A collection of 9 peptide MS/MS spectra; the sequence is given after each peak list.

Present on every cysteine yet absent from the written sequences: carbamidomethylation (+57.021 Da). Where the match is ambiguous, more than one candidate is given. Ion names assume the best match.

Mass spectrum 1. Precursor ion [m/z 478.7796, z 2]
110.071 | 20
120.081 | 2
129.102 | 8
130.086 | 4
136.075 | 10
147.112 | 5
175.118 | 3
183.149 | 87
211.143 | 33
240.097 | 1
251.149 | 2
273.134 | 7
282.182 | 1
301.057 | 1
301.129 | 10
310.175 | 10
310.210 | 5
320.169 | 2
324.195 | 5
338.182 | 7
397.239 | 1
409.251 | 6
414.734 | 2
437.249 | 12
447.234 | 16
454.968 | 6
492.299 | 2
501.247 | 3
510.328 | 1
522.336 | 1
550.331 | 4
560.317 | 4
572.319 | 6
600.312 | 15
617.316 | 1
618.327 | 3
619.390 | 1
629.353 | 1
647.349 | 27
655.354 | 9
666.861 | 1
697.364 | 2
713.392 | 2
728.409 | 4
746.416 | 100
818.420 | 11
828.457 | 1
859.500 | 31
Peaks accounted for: 110.071 [immonium H] | 129.102 [y1-H2O] | 130.086 [y1-NH3] | 136.075 [immonium Y] | 147.112 [y1] | 183.149 [a2] | 211.143 [b2] | 251.149 [int. LH] | 273.134 [int. HY-CO] | 301.129 [int. HY] | 310.175 [y2] | 310.210 [b3] | 320.169 [int. SLH-H2O] | 324.195 [b6(2+)] | 338.182 [int. SLH] | 397.239 [b4] | 437.249 [int. VSLH] | 447.234 [y3] | 501.247 [int. SLHY] | 510.328 [b5] | 560.317 [y4] | 647.349 [y5] | 728.409 [y6-H2O] | 746.416 [y6] | 859.500 [y7]
Match: PIVSLHYK, probability 99%
Modified residues: none
Calculated monoisotopic mass: 955.5491 Da
Cleavages seen: 7 of 7
Measured neutral mass: 955.545 Da

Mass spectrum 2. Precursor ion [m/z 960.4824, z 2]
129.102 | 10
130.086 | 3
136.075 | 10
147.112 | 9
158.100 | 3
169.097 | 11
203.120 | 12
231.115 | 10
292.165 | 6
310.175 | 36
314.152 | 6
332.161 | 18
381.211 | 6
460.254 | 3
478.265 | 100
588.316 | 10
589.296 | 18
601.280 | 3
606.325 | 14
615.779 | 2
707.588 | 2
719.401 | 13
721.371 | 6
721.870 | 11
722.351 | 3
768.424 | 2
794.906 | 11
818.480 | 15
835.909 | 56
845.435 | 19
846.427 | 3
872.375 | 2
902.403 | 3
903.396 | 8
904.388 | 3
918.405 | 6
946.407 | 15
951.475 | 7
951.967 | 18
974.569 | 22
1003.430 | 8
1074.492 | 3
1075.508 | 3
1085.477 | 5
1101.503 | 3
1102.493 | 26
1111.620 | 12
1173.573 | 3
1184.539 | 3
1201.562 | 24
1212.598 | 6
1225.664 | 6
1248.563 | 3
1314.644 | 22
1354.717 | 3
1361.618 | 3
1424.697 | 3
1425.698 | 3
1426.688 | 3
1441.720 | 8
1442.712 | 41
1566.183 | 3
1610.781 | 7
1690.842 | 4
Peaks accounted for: 129.102 [y1-H2O] | 130.086 [y1-NH3] | 136.075 [immonium Y] | 147.112 [y1] | 169.097 [int. PA] | 203.120 [a2] | 231.115 [b2] | 292.165 [y2-H2O] | 310.175 [y2] | 314.152 [b3-H2O] | 332.161 [b3] | 381.211 [y3] | 460.254 [y4-H2O] | 478.265 [y4] | 589.296 [y5-NH3] | 601.280 [b11(2+)] | 606.325 [y5] | 719.401 [y6] | 721.371 [y13(2+)] | 721.870 [b13(2+)] | 794.906 [y14(2+)] | 818.480 [y7] | 845.435 [y15(2+)] | 918.405 [a8] | 946.407 [b8] | 951.475 [precursor-H2O(2+)] | 951.967 [precursor-NH3(2+)] | 974.569 [y9] | 1003.430 [b9] | 1074.492 [a10] | 1085.477 [b10-NH3] | 1102.493 [b10] | 1111.620 [y10] | 1173.573 [a11] | 1184.539 [b11-NH3] | 1201.562 [b11] | 1225.664 [y11] | 1314.644 [b12] | 1354.717 [y12] | 1424.697 [b13-H2O] | 1425.698 [b13-NH3] | 1441.720 [y13] | 1442.712 [b13] | 1610.781 [b15]
Match: MVTFSENHGVVIQPAYK, probability 99%
Modified residues: none
Calculated monoisotopic mass: 1918.9611 Da
Cleavages seen: 15 of 16
Measured neutral mass: 1918.950 Da

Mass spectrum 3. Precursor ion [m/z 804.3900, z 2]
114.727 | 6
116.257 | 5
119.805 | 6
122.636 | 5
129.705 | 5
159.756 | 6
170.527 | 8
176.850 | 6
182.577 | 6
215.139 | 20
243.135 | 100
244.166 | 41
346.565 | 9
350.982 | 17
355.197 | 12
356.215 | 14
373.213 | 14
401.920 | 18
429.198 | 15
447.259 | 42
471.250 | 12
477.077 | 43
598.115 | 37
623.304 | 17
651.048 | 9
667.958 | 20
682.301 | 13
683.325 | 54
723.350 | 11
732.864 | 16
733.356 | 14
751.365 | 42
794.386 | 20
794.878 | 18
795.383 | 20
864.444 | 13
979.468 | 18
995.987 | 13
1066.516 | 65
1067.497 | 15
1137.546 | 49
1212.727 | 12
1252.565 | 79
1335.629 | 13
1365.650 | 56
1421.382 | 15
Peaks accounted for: 215.139 [a2] | 243.135 [b2] | 244.166 [y2] | 355.197 [y3-H2O] | 356.215 [b3] | 373.213 [y3] | 429.198 [int. EIDA] | 471.250 [b4] | 623.304 [y5] | 683.325 [y12(2+)] | 733.356 [y6-H2O] | 751.365 [y6] | 795.383 [precursor-H2O(2+)] | 864.444 [y7] | 979.468 [y8] | 1066.516 [y9] | 1137.546 [y10] | 1252.565 [y11] | 1365.650 [y12]
Match: LEIDASDLQSYEPK, probability 90%
Modified residues: none
Calculated monoisotopic mass: 1606.7726 Da
Cleavages seen: 10 of 13
Measured neutral mass: 1606.765 Da

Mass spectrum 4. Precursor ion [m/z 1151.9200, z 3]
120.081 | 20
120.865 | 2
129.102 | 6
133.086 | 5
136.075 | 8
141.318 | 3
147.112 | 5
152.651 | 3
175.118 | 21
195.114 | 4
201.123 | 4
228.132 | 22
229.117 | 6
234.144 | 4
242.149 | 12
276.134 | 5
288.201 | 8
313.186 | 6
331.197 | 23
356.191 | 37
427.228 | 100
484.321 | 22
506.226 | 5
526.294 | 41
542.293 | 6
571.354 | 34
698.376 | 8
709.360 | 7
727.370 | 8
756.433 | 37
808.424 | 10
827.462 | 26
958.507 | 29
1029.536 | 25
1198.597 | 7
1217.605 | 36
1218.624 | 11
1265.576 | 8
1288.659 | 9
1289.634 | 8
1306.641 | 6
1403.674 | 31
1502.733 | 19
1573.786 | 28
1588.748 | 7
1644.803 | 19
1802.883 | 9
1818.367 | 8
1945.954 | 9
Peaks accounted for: 175.118 [y1] | 228.132 [b2] | 242.149 [int. LQ] | 288.201 [y2] | 313.186 [int. LQA] | 356.191 [b3] | 427.228 [b4] | 484.321 [y4] | 526.294 [b5] | 571.354 [y5] | 709.360 [b7-H2O] | 727.370 [b7] | 756.433 [y7] | 808.424 [b8-H2O] | 827.462 [y8] | 958.507 [y9] | 1029.536 [y10] | 1198.597 [y26-NH3(2+)] | 1217.605 [y12] | 1288.659 [y13] | 1403.674 [y14] | 1502.733 [y15] | 1573.786 [y16] | 1644.803 [y17] | 1802.883 [y19]
Match: [Carbamyl]-ALQAVNSVQSGNLALAASAAAVDAGMAMAGQSPVLR, probability 99%
Modified residues: carbamylation on the N-terminus
Calculated monoisotopic mass: 3452.7504 Da
Cleavages seen: 20 of 35
Measured neutral mass: 3452.738 Da

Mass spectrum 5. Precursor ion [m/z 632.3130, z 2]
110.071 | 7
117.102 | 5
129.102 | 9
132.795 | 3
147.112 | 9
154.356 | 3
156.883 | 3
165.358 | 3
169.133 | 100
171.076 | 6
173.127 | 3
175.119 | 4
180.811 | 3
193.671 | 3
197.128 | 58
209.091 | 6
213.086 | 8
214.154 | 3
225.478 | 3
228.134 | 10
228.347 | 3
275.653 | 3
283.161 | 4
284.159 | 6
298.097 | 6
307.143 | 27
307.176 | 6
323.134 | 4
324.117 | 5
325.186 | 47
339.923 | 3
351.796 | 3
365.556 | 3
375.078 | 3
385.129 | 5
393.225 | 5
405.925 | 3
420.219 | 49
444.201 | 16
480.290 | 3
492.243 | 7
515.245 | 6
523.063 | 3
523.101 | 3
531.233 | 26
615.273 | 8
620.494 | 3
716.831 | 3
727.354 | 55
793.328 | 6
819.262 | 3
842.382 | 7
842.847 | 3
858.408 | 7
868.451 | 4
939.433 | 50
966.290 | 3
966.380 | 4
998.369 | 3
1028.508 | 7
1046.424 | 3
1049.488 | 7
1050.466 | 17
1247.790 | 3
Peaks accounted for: 110.071 [immonium H] | 129.102 [y1-H2O] | 147.112 [y1] | 169.133 [a2] | 197.128 [b2] | 213.086 [int. PD] | 228.134 [int. VQ] | 284.159 [int. PVS] | 298.097 [int. HC] | 307.143 [y2] | 307.176 [b3-H2O] | 325.186 [b3] | 385.129 [int. SHC] | 444.201 [y3] | 531.233 [y4] | 727.354 [y6] | 842.382 [y7] | 939.433 [y8] | 1049.488 [y9-H2O] | 1050.466 [y9-NH3]
Match: PVQPDPVSHCK, probability 99%
Modified residues: only the fixed ones
Calculated monoisotopic mass: 1262.6078 Da
Cleavages seen: 8 of 10
Measured neutral mass: 1262.611 Da

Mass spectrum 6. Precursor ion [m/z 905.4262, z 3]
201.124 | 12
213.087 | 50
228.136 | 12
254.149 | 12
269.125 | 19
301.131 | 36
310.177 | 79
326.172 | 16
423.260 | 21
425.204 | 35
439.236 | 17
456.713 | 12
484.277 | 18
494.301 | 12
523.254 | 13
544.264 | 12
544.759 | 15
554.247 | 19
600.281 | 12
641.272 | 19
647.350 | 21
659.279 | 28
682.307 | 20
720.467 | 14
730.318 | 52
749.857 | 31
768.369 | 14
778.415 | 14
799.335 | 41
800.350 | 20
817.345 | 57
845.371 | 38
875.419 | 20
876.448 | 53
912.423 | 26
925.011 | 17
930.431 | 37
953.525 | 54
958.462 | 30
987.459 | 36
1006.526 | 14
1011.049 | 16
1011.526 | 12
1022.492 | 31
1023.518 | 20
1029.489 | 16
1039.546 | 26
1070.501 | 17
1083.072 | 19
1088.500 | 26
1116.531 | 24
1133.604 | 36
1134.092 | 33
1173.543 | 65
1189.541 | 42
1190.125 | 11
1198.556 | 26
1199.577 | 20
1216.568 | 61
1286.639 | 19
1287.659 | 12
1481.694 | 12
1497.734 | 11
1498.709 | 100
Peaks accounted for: 201.124 [int. SL] | 213.087 [int. PD] | 301.131 [b2] | 310.177 [y2] | 326.172 [int. PDL] | 425.204 [y3] | 456.713 [b9-H2O(2+)] | 544.759 [b11(2+)] | 554.247 [y4] | 600.281 [b12-NH3(2+)] | 641.272 [b6-H2O] | 659.279 [b6] | 682.307 [y5] | 730.318 [b7] | 749.857 [y13(2+)] | 799.335 [b8-H2O] | 817.345 [b8] | 845.371 [y6] | 912.423 [b9-H2O] | 930.431 [b9] | 958.462 [y7] | 987.459 [b10] | 1029.489 [y8] | 1070.501 [b11-H2O] | 1088.500 [b11] | 1116.531 [y9] | 1173.543 [y10] | 1198.556 [b12-H2O] | 1216.568 [b12] | 1286.639 [y11] | 1481.694 [y13-NH3] | 1498.709 [y13]
Match: YHGDSVASLGTQPDLGSALYQEN[Deamidated]YK, probability 99%
Modified residues: deamidation on N23
Calculated monoisotopic mass: 2713.2508 Da
Cleavages seen: 18 of 24
Measured neutral mass: 2713.257 Da

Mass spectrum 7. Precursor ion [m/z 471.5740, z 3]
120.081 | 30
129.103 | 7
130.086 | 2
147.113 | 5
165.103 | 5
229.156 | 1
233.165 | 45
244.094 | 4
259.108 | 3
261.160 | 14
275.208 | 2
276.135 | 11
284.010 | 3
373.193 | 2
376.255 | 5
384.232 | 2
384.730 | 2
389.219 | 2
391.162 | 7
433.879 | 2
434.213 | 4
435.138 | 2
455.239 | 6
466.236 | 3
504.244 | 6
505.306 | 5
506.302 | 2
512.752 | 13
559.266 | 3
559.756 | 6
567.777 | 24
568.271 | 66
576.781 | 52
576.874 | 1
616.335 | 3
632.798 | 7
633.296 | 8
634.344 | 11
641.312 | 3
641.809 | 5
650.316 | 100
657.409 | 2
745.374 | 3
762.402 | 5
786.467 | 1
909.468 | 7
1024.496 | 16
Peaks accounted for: 120.081 [immonium F] | 129.103 [y1-H2O] | 130.086 [y1-NH3] | 147.113 [y1] | 233.165 [a2] | 244.094 [int. QD] | 261.160 [b2] | 275.208 [y2] | 276.135 [int. FQ] | 373.193 [y6-NH3(2+)] | 376.255 [y3] | 389.219 [b3] | 391.162 [int. FQD] | 433.879 [y10(3+)] | 455.239 [y7(2+)] | 504.244 [b4] | 512.752 [y8(2+)] | 567.777 [y9-H2O(2+)] | 568.271 [y9-NH3(2+)] | 576.781 [y9(2+)] | 616.335 [y5-H2O] | 634.344 [y5] | 641.312 [y10-H2O(2+)] | 641.809 [y10-NH3(2+)] | 650.316 [y10(2+)] | 745.374 [y6-NH3] | 762.402 [y6] | 909.468 [y7] | 1024.496 [y8]
Match: IFQDFQEETKK, probability 99%
Modified residues: none
Calculated monoisotopic mass: 1411.6983 Da
Cleavages seen: 9 of 10
Measured neutral mass: 1411.700 Da

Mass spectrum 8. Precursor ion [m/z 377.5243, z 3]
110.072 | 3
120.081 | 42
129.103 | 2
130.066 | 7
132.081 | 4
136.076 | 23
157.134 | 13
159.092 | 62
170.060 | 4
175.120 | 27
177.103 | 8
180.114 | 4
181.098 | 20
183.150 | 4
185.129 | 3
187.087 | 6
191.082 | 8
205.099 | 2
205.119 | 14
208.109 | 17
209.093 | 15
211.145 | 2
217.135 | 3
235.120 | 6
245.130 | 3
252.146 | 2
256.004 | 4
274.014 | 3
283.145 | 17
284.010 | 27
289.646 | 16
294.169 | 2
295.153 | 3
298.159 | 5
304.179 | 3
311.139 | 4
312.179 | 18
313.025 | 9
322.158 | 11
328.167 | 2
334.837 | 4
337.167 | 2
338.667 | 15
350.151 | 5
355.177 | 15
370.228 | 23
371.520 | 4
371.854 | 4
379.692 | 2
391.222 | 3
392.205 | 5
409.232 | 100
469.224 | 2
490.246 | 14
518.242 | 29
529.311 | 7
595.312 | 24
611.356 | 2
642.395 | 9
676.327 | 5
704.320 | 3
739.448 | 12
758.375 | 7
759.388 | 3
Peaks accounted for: 110.072 [immonium H] | 120.081 [immonium F] | 136.076 [immonium Y] | 159.092 [immonium W] | 175.120 [y1] | 205.119 [y3(2+)] | 208.109 [b2-H2O] | 209.093 [b2-NH3] | 217.135 [int. PF-CO] | 235.120 [int. PH] | 245.130 [int. PF] | 283.145 [int. FY-CO] | 289.646 [y4-NH3(2+)] | 294.169 [y2-H2O] | 295.153 [y2-NH3] | 298.159 [y4(2+)] | 311.139 [int. FY] | 312.179 [y2] | 322.158 [int. YW-CO] | 334.837 [y7(3+)] | 350.151 [int. YW] | 355.177 [b3-H2O] | 371.520 [precursor-H2O(3+)] | 371.854 [precursor-H2O(3+) M+1] | 379.692 [y5(2+)] | 391.222 [y3-H2O] | 392.205 [y3-NH3] | 409.232 [y3] | 518.242 [b4-H2O] | 595.312 [y4] | 704.320 [b5-H2O] | 758.375 [y5]
Match: QPFYWPHR, probability 99%
Modified residues: none
Calculated monoisotopic mass: 1129.5457 Da
Cleavages seen: 6 of 7
Measured neutral mass: 1129.551 Da

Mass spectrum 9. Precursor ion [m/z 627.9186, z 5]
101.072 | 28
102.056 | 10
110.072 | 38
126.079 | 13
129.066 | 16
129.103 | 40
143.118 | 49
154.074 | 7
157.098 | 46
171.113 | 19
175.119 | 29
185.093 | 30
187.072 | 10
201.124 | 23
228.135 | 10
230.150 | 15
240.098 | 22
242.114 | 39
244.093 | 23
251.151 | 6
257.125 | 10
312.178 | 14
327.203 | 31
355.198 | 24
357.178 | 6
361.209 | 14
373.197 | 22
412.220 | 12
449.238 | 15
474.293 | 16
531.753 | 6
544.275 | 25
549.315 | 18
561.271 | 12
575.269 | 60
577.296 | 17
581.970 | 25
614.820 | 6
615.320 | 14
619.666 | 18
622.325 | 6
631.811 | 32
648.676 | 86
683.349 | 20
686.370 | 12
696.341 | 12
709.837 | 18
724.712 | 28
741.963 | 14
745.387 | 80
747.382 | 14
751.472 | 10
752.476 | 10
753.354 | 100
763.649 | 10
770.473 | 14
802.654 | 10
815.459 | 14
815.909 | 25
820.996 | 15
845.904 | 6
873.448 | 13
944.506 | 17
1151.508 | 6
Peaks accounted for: 101.072 [immonium Q] | 102.056 [immonium E] | 110.072 [immonium H] | 175.119 [y1] | 244.093 [int. EGG] | 312.178 [y2] | 357.178 [int. IQD] | 373.197 [y6(2+)] | 449.238 [y3] | 544.275 [y13(3+)] | 577.296 [y4] | 581.970 [y14(3+)] | 614.820 [y10(2+)] | 619.666 [y15(3+)] | 648.676 [y16(3+)] | 683.349 [y11(2+)] | 686.370 [y17(3+)] | 724.712 [y18(3+)] | 745.387 [y6] | 747.382 [y12(2+)] | 815.909 [y13(2+)] | 873.448 [y7]
Match: [Acetyl]-GEGGSHGVIQDLSILHQHVQQQPAQHHR, probability 99%
Modified residues: acetylation on the N-terminus
Calculated monoisotopic mass: 3134.5507 Da
Cleavages seen: 15 of 27
Measured neutral mass: 3134.557 Da

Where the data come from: Origin (species): Homo sapiens. The fragments were produced by HCD.